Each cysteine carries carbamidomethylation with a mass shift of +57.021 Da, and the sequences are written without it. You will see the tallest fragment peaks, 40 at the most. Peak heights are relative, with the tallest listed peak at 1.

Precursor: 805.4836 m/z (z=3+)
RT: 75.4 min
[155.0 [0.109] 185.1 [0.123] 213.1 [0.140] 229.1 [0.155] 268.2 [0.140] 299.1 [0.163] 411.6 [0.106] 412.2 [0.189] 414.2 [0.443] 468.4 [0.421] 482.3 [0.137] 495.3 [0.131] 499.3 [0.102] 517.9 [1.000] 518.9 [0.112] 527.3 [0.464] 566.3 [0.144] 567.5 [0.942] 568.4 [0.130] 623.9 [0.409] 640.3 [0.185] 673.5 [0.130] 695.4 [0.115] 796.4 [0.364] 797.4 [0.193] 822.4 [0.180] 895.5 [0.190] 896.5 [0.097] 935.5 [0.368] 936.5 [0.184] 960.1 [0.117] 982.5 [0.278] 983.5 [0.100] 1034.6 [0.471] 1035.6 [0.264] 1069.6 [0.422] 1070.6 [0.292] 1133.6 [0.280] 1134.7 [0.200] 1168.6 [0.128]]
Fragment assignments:
* 155.0 = y1
* 268.2 = y2
* 495.3 = y4
* 566.3 = y5
* 695.4 = y6
* 796.4 = y7
* 895.5 = y8
* 982.5 = y9
* 1069.6 = y10
* 1168.6 = y11
* 185.1 = b2
* 822.4 = b8
* 412.2 = b8++
* 935.5 = b9
* 468.4 = b9++
* 1034.6 = b10
* 517.9 = b10++
* 1133.6 = b11
* 567.5 = b11++
* 623.9 = b12++
* 673.5 = b13++
* 797.4 = y7 iso1
* 896.5 = y8 iso1
* 936.5 = b9 iso1
* 983.5 = y9 iso1
* 1035.6 = b10 iso1
* 1070.6 = y10 iso1
* 1134.7 = b11 iso1
Peptide candidates:
1. ALTR[Label:13C(6)15N(4)]GEALLVVLVSSVTEANIIK[Label:13C(6)15N(2)], confident
PTMs: a heavy SILAC label on R4 and a heavy SILAC label on K23; Matched intensity: 78%; Bonds covered: 15 of 22; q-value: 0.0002; Protein's organism: Saccharomyces cerevisiae

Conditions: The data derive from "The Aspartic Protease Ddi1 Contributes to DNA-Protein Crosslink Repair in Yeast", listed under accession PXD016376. The sample material stems from Saccharomyces cerevisiae. The sample: material: chromatin fraction. The protease here was trypsin. Measured on Orbitrap Fusion (HCD). Expect fragment mass errors of up to 0.5 m/z.